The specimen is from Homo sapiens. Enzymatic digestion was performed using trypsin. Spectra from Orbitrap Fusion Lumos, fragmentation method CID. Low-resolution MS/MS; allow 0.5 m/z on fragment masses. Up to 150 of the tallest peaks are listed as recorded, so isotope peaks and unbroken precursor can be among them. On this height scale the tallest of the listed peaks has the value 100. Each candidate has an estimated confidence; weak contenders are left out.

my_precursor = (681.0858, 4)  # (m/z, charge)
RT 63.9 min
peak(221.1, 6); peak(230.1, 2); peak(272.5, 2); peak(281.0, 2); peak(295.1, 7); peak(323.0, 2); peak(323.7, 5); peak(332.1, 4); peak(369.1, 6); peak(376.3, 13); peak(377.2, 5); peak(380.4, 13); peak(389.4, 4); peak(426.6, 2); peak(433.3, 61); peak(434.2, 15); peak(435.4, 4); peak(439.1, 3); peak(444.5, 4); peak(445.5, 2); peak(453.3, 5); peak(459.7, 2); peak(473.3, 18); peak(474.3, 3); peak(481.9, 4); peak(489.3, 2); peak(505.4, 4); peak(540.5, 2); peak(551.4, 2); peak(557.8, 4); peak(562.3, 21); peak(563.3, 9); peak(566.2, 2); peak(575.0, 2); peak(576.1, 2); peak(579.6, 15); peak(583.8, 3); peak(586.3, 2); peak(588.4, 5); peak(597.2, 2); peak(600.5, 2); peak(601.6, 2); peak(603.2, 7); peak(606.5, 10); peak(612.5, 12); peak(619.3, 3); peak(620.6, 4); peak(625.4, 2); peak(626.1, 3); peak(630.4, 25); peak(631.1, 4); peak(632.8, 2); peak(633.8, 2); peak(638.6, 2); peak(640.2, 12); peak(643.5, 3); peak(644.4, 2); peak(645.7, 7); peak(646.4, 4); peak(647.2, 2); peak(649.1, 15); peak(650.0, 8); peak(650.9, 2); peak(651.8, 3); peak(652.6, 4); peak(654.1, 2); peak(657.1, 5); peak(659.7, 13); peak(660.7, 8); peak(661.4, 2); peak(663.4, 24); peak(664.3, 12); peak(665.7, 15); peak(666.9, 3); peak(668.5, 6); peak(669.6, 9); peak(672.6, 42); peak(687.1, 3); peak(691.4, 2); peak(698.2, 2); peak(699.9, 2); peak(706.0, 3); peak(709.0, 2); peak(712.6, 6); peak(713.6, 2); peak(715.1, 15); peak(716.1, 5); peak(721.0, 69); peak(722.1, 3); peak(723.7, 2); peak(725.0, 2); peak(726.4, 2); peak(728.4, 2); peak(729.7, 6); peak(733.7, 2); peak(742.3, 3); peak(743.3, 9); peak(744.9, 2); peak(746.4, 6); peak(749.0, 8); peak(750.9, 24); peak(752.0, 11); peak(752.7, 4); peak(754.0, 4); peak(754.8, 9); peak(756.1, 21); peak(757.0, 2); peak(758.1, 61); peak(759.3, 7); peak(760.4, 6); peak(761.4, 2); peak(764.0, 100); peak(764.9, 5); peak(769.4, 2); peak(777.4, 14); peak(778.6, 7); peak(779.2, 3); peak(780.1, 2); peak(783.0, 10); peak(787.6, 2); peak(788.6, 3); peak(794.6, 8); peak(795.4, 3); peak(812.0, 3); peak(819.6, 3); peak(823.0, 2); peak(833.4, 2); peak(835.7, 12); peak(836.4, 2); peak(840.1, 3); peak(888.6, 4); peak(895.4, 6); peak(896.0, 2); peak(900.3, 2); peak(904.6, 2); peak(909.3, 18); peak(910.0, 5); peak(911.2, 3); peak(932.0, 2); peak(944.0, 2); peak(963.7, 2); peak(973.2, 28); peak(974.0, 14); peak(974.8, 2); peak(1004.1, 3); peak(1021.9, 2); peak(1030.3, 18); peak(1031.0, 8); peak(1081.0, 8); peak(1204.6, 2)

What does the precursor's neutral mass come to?
Mass (neutral) 2720.314 Da, computed as (m/z − 1.00728) × 4.

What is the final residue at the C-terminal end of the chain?
That is lysine (K).

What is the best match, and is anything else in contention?
VSHDPFAQQRPYENFQNTEGK[TMT6plex]
Match probability: 0.99

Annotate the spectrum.
b19 3+	764.0
b18 3+ or y10-H2O 2+	721.0
y2	433.3
b16 2+	973.2
y4	663.4
y3	562.3
b17 2+	1030.3
b15 2+	909.3
y2 M+1	434.2
y5	777.4
y1	376.3
b14 2+	835.7
y4 M+1	664.3
b15 3+	606.5
b20 3+	783.0
y3 M+1	563.3
b4	439.1

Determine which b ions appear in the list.
b4, b14, b15, b16, b17, b19 and b20.

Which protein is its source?
Receptor-interacting serine/threonine-protein kinase 1 (RIPK1, Q13546), residues 415 to 435.